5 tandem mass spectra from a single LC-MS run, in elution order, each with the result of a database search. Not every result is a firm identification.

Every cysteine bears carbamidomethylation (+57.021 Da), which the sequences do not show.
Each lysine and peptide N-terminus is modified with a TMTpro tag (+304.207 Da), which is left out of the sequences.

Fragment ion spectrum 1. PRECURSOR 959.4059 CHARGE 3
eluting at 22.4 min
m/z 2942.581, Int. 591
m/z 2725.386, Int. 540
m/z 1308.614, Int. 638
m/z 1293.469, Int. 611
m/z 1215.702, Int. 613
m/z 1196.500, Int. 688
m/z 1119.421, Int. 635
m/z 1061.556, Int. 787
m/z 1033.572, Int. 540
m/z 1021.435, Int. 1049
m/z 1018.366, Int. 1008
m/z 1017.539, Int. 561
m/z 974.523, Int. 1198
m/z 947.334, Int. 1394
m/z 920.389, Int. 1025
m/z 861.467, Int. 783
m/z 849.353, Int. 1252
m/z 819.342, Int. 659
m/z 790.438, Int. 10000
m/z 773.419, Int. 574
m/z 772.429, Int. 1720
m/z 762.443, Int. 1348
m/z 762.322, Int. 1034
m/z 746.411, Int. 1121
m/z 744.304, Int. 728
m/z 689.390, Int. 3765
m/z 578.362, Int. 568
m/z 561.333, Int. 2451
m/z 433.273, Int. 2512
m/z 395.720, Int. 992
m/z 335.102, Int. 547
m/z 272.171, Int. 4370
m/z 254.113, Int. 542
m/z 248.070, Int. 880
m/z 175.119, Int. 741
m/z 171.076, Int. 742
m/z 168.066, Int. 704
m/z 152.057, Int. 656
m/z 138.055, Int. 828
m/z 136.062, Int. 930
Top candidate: QQQTPSSCSSTSSSTASSCSSS[Phospho]PR
Reliability: moderate
Runners-up: QQQTPSSCSSTSSSTASSCS[Phospho]SSPR [very low]; QQQTPSSCSSTSSSTASSCSS[Phospho]SPR [very low]; QQQTPSSCSSTSSSTASS[Phospho]CSSSPR [very low]
The fragments leave the site open.
Neutral mass: 2875.196 Da
Peak assignments (first sequence):
m/z 2942.581, Int. 591 ?
m/z 2725.386, Int. 540 ?
m/z 1308.614, Int. 638 b9
m/z 1293.469, Int. 611 y12
m/z 1215.702, Int. 613 ?
m/z 1196.500, Int. 688 ?
m/z 1119.421, Int. 635 y10
m/z 1061.556, Int. 787 b7
m/z 1033.572, Int. 540 ?
m/z 1021.435, Int. 1049 y10-98
m/z 1018.366, Int. 1008 y9
m/z 1017.539, Int. 561 ?
m/z 974.523, Int. 1198 b6
m/z 947.334, Int. 1394 y8
m/z 920.389, Int. 1025 y9-98
m/z 861.467, Int. 783 ?
m/z 849.353, Int. 1252 y8-98
m/z 819.342, Int. 659 ?
m/z 790.438, Int. 10000 b4
m/z 773.419, Int. 574 b4-17
m/z 772.429, Int. 1720 b4-18
m/z 762.443, Int. 1348 a4
m/z 762.322, Int. 1034 y7-98
m/z 746.411, Int. 1121 ?
m/z 744.304, Int. 728 ?
m/z 689.390, Int. 3765 b3
m/z 578.362, Int. 568 ?
m/z 561.333, Int. 2451 b2
m/z 433.273, Int. 2512 b1
m/z 395.720, Int. 992 ?
m/z 335.102, Int. 547 internal SSC
m/z 272.171, Int. 4370 y2
m/z 254.113, Int. 542 ?
m/z 248.070, Int. 880 internal SC
m/z 175.119, Int. 741 y1
m/z 171.076, Int. 742 ?
m/z 168.066, Int. 704 ?
m/z 152.057, Int. 656 ?
m/z 138.055, Int. 828 ?
m/z 136.062, Int. 930 ?

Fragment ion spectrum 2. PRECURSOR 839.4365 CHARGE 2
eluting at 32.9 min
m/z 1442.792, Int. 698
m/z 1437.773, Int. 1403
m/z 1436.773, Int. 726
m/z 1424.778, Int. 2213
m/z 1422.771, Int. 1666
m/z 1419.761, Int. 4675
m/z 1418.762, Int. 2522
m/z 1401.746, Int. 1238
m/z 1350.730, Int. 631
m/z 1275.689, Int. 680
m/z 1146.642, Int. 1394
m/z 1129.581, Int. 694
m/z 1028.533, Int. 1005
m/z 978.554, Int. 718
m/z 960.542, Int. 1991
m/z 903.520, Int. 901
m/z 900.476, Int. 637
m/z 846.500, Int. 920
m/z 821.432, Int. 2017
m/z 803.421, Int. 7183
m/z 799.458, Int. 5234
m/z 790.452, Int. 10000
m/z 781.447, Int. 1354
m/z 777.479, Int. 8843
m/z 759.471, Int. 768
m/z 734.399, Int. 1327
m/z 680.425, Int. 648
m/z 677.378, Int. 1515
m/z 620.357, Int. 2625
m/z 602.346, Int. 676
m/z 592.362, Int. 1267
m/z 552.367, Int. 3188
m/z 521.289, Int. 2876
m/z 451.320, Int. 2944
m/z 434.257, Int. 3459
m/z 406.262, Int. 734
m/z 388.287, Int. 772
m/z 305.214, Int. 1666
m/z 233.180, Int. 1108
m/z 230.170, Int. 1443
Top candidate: ESVGGS[Phospho]PQTK
Reliability: very high
Runners-up: none
Monoisotopic mass: 1676.8632 Da
Error: -2.8 ppm
Neutral mass: 1676.858 Da
Peak assignments:
m/z 1442.792, Int. 698 ?
m/z 1437.773, Int. 1403 ?
m/z 1436.773, Int. 726 ?
m/z 1424.778, Int. 2213 ?
m/z 1422.771, Int. 1666 ?
m/z 1419.761, Int. 4675 ?
m/z 1418.762, Int. 2522 ?
m/z 1401.746, Int. 1238 ?
m/z 1350.730, Int. 631 ?
m/z 1275.689, Int. 680 ?
m/z 1146.642, Int. 1394 y9-98
m/z 1129.581, Int. 694 b9-98
m/z 1028.533, Int. 1005 b8-98
m/z 978.554, Int. 718 ?
m/z 960.542, Int. 1991 y7-98
m/z 903.520, Int. 901 y6-98
m/z 900.476, Int. 637 b7-98
m/z 846.500, Int. 920 y5-98
m/z 821.432, Int. 2017 ?
m/z 803.421, Int. 7183 b6-98
m/z 799.458, Int. 5234 ?
m/z 790.452, Int. 10000 prec-98^2+
m/z 781.447, Int. 1354 ?
m/z 777.479, Int. 8843 y4
m/z 759.471, Int. 768 y4-18
m/z 734.399, Int. 1327 b5
m/z 680.425, Int. 648 y3
m/z 677.378, Int. 1515 b4
m/z 620.357, Int. 2625 b3
m/z 602.346, Int. 676 b3-18
m/z 592.362, Int. 1267 a3
m/z 552.367, Int. 3188 y2
m/z 521.289, Int. 2876 b2
m/z 451.320, Int. 2944 y1
m/z 434.257, Int. 3459 b1
m/z 406.262, Int. 734 a1
m/z 388.287, Int. 772 ?
m/z 305.214, Int. 1666 whole tag
m/z 233.180, Int. 1108 ?
m/z 230.170, Int. 1443 ?

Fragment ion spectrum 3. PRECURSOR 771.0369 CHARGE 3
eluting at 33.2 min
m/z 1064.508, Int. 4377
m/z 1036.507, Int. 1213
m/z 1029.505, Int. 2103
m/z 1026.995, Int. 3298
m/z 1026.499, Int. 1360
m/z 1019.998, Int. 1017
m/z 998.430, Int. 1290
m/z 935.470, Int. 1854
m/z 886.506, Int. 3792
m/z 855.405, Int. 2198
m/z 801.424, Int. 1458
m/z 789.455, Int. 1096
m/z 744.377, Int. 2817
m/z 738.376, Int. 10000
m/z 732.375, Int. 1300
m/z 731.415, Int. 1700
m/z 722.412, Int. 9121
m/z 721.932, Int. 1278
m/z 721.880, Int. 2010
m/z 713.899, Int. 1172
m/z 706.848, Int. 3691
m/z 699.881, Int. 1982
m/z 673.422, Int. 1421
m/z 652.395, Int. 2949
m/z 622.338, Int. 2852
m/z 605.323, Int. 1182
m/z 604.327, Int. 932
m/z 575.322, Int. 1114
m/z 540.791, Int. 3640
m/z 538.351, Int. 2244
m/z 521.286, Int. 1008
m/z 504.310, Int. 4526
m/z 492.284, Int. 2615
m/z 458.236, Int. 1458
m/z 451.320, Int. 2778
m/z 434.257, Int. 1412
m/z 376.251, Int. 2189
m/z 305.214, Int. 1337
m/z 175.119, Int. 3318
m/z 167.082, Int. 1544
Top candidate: ESTPSEEPS[Phospho]PPHNSK
Reliability: high
Runners-up: none
Monoisotopic mass: 2310.1026 Da
Error: -5.9 ppm
Neutral mass: 2310.089 Da
Peak assignments:
m/z 1064.508, Int. 4377 b7
m/z 1036.507, Int. 1213 a7
m/z 1029.505, Int. 2103 ?
m/z 1026.995, Int. 3298 ?
m/z 1026.499, Int. 1360 ?
m/z 1019.998, Int. 1017 ?
m/z 998.430, Int. 1290 ?
m/z 935.470, Int. 1854 b6
m/z 886.506, Int. 3792 y5
m/z 855.405, Int. 2198 ?
m/z 801.424, Int. 1458 ?
m/z 789.455, Int. 1096 y4
m/z 744.377, Int. 2817 ?
m/z 738.376, Int. 10000 ?
m/z 732.375, Int. 1300 ?
m/z 731.415, Int. 1700 ?
m/z 722.412, Int. 9121 ?
m/z 721.932, Int. 1278 ?
m/z 721.880, Int. 2010 ?
m/z 713.899, Int. 1172 ?
m/z 706.848, Int. 3691 ?
m/z 699.881, Int. 1982 ?
m/z 673.422, Int. 1421 ?
m/z 652.395, Int. 2949 y3
m/z 622.338, Int. 2852 b3
m/z 605.323, Int. 1182 ?
m/z 604.327, Int. 932 b3-18
m/z 575.322, Int. 1114 y8-98^2+
m/z 540.791, Int. 3640 ?
m/z 538.351, Int. 2244 y2
m/z 521.286, Int. 1008 b2
m/z 504.310, Int. 4526 ?
m/z 492.284, Int. 2615 y6^2+
m/z 458.236, Int. 1458 ?
m/z 451.320, Int. 2778 y1
m/z 434.257, Int. 1412 b1
m/z 376.251, Int. 2189 ?
m/z 305.214, Int. 1337 whole tag
m/z 175.119, Int. 3318 ?
m/z 167.082, Int. 1544 ?

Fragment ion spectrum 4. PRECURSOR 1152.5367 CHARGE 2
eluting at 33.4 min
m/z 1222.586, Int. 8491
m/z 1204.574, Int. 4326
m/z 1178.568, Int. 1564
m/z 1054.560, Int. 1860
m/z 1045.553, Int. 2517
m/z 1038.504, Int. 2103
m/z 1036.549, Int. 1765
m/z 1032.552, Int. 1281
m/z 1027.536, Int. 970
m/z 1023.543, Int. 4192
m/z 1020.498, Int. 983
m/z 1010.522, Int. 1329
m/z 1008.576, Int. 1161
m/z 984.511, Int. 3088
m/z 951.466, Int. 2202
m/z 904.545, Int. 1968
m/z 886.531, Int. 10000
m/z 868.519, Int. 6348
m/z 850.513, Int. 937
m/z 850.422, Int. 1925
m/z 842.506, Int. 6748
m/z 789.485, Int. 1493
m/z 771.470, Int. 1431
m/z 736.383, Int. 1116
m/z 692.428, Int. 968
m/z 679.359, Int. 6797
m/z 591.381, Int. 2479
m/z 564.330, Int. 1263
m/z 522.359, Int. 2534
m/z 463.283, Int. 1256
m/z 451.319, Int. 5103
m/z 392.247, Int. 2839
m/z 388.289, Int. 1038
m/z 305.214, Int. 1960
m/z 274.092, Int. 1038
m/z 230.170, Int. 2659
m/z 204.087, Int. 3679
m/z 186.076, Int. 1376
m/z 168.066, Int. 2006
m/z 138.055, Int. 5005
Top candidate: SATDGNTSTT[Phospho]PPTS[Phospho]AK
Reliability: high
Runners-up: SATDGNTST[Phospho]TPPTS[Phospho]AK [very low]
The fragments leave the site open.
Monoisotopic mass: 2303.0580 Da
Error: +0.3 ppm
Neutral mass: 2303.059 Da
Peak assignments (first sequence):
m/z 1222.586, Int. 8491 b10-98
m/z 1204.574, Int. 4326 ?
m/z 1178.568, Int. 1564 ?
m/z 1054.560, Int. 1860 ?
m/z 1045.553, Int. 2517 ?
m/z 1038.504, Int. 2103 b8
m/z 1036.549, Int. 1765 ?
m/z 1032.552, Int. 1281 ?
m/z 1027.536, Int. 970 ?
m/z 1023.543, Int. 4192 ?
m/z 1020.498, Int. 983 b8-18
m/z 1010.522, Int. 1329 ?
m/z 1008.576, Int. 1161 ?
m/z 984.511, Int. 3088 y6
m/z 951.466, Int. 2202 b7
m/z 904.545, Int. 1968 ?
m/z 886.531, Int. 10000 y6-98
m/z 868.519, Int. 6348 ?
m/z 850.513, Int. 937 ?
m/z 850.422, Int. 1925 b6
m/z 842.506, Int. 6748 ?
m/z 789.485, Int. 1493 y5-98
m/z 771.470, Int. 1431 ?
m/z 736.383, Int. 1116 b5
m/z 692.428, Int. 968 y4-98
m/z 679.359, Int. 6797 b4
m/z 591.381, Int. 2479 y3-98
m/z 564.330, Int. 1263 b3
m/z 522.359, Int. 2534 y2
m/z 463.283, Int. 1256 b2
m/z 451.319, Int. 5103 y1
m/z 392.247, Int. 2839 b1
m/z 388.289, Int. 1038 ?
m/z 305.214, Int. 1960 whole tag
m/z 274.092, Int. 1038 ?
m/z 230.170, Int. 2659 ?
m/z 204.087, Int. 3679 ?
m/z 186.076, Int. 1376 ?
m/z 168.066, Int. 2006 ?
m/z 138.055, Int. 5005 ?

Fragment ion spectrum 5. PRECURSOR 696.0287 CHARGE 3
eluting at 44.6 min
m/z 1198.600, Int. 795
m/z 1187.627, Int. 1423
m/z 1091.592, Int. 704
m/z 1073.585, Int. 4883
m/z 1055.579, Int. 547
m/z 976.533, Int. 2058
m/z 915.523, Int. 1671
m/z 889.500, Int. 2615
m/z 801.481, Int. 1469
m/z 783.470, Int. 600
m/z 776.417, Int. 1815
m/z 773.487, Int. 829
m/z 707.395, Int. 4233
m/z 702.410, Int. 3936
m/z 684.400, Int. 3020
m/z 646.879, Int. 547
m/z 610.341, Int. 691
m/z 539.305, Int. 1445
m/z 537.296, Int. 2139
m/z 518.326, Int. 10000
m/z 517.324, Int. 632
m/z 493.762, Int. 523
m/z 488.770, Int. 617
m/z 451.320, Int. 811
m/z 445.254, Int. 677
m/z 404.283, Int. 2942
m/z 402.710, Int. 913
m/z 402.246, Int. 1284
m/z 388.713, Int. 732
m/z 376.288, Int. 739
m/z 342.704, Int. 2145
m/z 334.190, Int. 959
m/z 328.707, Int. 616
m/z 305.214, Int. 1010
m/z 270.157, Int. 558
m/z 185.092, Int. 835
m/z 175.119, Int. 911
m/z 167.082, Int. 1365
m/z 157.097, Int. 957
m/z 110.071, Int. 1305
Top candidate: VNPSVNPSIS[Phospho]PAHGVAR
Reliability: very high
Runners-up: none
Monoisotopic mass: 2085.0693 Da
Error: -2.4 ppm
Neutral mass: 2085.064 Da
Peak assignments:
m/z 1198.600, Int. 795 ?
m/z 1187.627, Int. 1423 y12-98
m/z 1091.592, Int. 704 ?
m/z 1073.585, Int. 4883 y11-98
m/z 1055.579, Int. 547 ?
m/z 976.533, Int. 2058 y10-98
m/z 915.523, Int. 1671 b6
m/z 889.500, Int. 2615 y9-98
m/z 801.481, Int. 1469 b5
m/z 783.470, Int. 600 b5-18
m/z 776.417, Int. 1815 y8-98
m/z 773.487, Int. 829 a5
m/z 707.395, Int. 4233 y7
m/z 702.410, Int. 3936 b4
m/z 684.400, Int. 3020 b4-18
m/z 646.879, Int. 547 ?
m/z 610.341, Int. 691 y6
m/z 539.305, Int. 1445 y5
m/z 537.296, Int. 2139 y11-98^2+
m/z 518.326, Int. 10000 b2
m/z 517.324, Int. 632 ?
m/z 493.762, Int. 523 ?
m/z 488.770, Int. 617 y10-98^2+
m/z 451.320, Int. 811 ?
m/z 445.254, Int. 677 y9-98^2+
m/z 404.283, Int. 2942 b1
m/z 402.710, Int. 913 ?
m/z 402.246, Int. 1284 y4
m/z 388.713, Int. 732 y8-98^2+
m/z 376.288, Int. 739 a1
m/z 342.704, Int. 2145 ?
m/z 334.190, Int. 959 ?
m/z 328.707, Int. 616 ?
m/z 305.214, Int. 1010 whole tag
m/z 270.157, Int. 558 y5^2+
m/z 185.092, Int. 835 internal PS
m/z 175.119, Int. 911 y1
m/z 167.082, Int. 1365 internal PS-18
m/z 157.097, Int. 957 internal GV
m/z 110.071, Int. 1305 Imm-H

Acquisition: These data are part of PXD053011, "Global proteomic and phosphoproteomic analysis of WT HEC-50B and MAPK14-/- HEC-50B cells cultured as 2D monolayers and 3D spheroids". Species of origin: Homo sapiens. Recorded for this sample: strain: HEC-50B; material: cells; time: 12 days culture; extract: phosphopeptides (Fe-NTA enrichment); mixed conditions: wild type and MAPK14 knockout, 2D monolayer and 3D spheroid; fraction: 4. Peptides were generated by digestion with trypsin. Instrument used: Orbitrap Exploris 480. Fragmentation used: HCD.